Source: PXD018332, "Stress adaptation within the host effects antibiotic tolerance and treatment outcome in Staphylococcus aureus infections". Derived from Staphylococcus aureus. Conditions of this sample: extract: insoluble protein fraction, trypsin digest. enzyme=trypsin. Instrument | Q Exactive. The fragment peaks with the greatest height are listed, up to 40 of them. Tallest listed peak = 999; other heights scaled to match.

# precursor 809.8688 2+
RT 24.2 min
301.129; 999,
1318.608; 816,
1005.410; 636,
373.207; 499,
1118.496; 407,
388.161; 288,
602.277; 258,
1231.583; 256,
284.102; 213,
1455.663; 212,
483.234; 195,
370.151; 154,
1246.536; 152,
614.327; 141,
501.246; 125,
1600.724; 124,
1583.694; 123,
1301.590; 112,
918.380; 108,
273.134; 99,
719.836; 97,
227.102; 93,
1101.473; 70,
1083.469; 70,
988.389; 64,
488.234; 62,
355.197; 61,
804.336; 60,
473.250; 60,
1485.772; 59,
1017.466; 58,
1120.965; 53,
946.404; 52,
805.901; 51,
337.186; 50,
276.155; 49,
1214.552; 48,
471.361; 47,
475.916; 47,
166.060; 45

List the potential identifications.
YHSIISNSDNDPEK (99%)

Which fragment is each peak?
301.129	b2
1318.608	y12
1005.410	y9
373.207	y3
1118.496	y10
388.161	b3
602.277	y5
1231.583	y11
1455.663	y13
483.234	b4-H2O
370.151	b3-H2O
1246.536	b11
614.327	b5
501.246	b4
1301.590	y12-NH3
918.380	y8
273.134	a2
227.102	internal PE
1101.473	y10-NH3
988.389	y9-NH3
488.234	y4
355.197	y3-H2O
804.336	y7
473.250	a4
1017.466	b9
276.155	y2
1214.552	y11-NH3

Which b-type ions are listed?
b2, b3, b4, b5, b9 and b11.

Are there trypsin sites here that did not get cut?
Count: 0.

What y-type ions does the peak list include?
y2, y3, y4, y5, y7, y8, y9, y10, y11, y12 and y13.